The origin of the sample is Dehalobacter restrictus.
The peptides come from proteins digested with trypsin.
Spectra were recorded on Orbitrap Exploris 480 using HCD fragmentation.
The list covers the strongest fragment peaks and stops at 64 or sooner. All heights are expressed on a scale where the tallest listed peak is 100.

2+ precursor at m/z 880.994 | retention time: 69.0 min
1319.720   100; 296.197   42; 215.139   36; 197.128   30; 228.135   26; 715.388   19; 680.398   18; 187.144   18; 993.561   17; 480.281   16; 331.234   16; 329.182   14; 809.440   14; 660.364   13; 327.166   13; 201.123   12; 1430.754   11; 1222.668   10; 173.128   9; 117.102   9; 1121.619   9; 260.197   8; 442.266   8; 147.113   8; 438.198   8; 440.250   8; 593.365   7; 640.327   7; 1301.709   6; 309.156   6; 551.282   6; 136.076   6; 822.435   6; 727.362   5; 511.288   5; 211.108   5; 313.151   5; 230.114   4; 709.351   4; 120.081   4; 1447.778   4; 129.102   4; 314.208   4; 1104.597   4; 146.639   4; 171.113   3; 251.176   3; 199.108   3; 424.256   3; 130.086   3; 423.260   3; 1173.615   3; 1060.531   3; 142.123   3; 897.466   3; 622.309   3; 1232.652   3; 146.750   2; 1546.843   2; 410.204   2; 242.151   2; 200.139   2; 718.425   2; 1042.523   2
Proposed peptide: ITVQPTQLAESIGYLK
Assignment confidence: near certain
Not ruled out: none found
PTMs: none
Chemical formula: C80H133N19O25
Monoisotopic mass: 1759.9720 Da
Bond coverage: 13 of 15
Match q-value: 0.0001
From protein: Shikimate dehydrogenase (NADP(+)) (aroE, A0A857DGC5)
Precursor neutral mass: 1759.973 Da
What each peak is:
y1-H2O	129.102
y1-NH3	130.086
Y immonium	136.076
y1	147.113
int. IG	171.113
int. TV-CO	173.128
a2	187.144
b2-H2O	197.128
int. PT	199.108
int. VQ-CO	200.139
int. TV	201.123
b2	215.139
int. VQ	228.135
int. TQ	230.114
int. QL	242.151
y2	260.197
b3-H2O	296.197
int. QPT-H2O	309.156
b3	314.208
int. QPT	327.166
int. TVQ	329.182
y3	423.260
b4-H2O	424.256
int. PTQL	440.250
b4	442.266
y4	480.281
int. PTQLA	511.288
y5	593.365
int. PTQLAE	640.327
y12++	660.364
y6	680.398
y13-H2O++	715.388
y7	809.440
y9	993.561
y10-NH3	1104.597
y10	1121.619
y11	1222.668
y12-H2O	1301.709
y12	1319.720
y13-NH3	1430.754
y13	1447.778
y14	1546.843